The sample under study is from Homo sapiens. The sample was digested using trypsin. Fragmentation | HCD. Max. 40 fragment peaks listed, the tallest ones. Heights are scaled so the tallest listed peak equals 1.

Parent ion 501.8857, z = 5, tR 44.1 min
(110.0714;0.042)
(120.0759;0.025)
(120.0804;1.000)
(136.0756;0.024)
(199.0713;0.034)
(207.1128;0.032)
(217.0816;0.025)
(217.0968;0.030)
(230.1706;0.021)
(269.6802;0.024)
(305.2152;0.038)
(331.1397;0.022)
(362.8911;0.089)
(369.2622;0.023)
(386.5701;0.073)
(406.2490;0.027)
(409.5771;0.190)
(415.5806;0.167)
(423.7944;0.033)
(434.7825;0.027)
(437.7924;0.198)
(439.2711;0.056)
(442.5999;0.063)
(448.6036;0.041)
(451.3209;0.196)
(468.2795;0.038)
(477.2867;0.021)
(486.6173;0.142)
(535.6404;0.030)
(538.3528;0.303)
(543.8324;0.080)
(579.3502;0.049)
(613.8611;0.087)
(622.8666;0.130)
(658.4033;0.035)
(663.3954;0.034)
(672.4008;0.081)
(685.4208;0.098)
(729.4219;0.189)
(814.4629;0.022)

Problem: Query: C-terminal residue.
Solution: Lysine [K].

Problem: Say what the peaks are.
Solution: imm H = 110.0714, imm F = 120.0804, int. SE-H2O = 199.0713, int. SE = 217.0816, y2²⁺ = 269.6802, whole tag = 305.2152, b4³⁺ = 362.8911, b1²⁺ = 369.2622, b5³⁺ = 386.5701, b6³⁺ = 415.5806, b2²⁺ = 437.7924, b7³⁺ = 448.6036, y1 = 451.3209, b8³⁺ = 486.6173, b9³⁺ = 535.6404, y2 = 538.3528, b4²⁺ = 543.8324, b5²⁺ = 579.3502, b6-H2O²⁺ = 613.8611, b6²⁺ = 622.8666, b7-H2O²⁺ = 663.3954, b7²⁺ = 672.4008, y3 = 685.4208, b8²⁺ = 729.4219, y4 = 814.4629

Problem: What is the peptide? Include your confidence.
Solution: [TMTpro]-K[TMTpro]HPDASVNFSEFSK[TMTpro] (confident, 99%)

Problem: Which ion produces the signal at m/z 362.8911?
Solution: The signal at m/z 362.8911 corresponds to b4³⁺, namely the first 4 residues (KHPD), charge 3+.

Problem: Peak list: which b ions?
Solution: b1, b2, b4, b5, b6, b7, b8 and b9.